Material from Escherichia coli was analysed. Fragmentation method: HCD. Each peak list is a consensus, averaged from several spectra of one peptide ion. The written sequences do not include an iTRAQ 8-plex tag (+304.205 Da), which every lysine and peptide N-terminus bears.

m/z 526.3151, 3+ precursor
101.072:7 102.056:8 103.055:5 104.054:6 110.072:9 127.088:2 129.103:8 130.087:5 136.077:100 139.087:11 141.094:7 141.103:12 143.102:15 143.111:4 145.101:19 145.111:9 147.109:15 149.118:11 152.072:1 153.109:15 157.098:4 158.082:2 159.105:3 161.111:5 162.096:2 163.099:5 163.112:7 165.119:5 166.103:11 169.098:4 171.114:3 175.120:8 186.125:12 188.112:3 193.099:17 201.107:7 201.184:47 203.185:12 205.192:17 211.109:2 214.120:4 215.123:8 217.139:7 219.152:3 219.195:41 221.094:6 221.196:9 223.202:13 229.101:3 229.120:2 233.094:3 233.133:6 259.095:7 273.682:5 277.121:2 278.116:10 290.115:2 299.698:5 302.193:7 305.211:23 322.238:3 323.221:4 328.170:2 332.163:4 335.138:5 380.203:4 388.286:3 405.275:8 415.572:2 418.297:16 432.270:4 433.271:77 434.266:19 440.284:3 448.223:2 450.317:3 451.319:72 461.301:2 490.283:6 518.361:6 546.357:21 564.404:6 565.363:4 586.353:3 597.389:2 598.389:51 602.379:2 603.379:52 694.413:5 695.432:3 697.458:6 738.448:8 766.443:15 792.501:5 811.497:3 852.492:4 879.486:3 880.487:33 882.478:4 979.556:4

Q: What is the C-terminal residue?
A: It is lysine (K).

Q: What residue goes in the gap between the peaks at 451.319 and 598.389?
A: They sit 147.070 apart, and that matches phenylalanine (F) (residue mass 147.068).

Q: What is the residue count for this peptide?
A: Number of residues: 8.

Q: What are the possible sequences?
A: QLGYNVFK (0.99)

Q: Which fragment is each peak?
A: immonium Y = 136.077 | b1+ = 433.271 | y1+ = 451.319 | b3+ = 603.379 | y2+ = 598.389 | b5+ = 880.487 | intact tag = 305.211 | b2+ = 546.357 | GY-CO internal = 193.099 | b4+ = 766.443 | NV-CO internal = 186.125 | YN internal = 278.116 | a1+ = 405.275 | a4+ = 738.448 | immonium Q = 101.072 | GY internal = 221.094 | a2+ = 518.361 | y3+ = 697.458 | GYN internal = 335.138 | y2++ = 299.698 | b6+ = 979.556 | a5+ = 852.492 | NV internal = 214.120 | b3-NH3+ = 586.353 | LG internal = 171.114 | y4+ = 811.497 | LGYN internal = 448.223

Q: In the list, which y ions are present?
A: y1, y2, y3 and y4.

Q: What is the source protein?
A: Glutaminase 1 (glsA1, P77454), residues 302 to 309.

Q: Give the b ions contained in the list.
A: b1, b2, b3, b4, b5 and b6.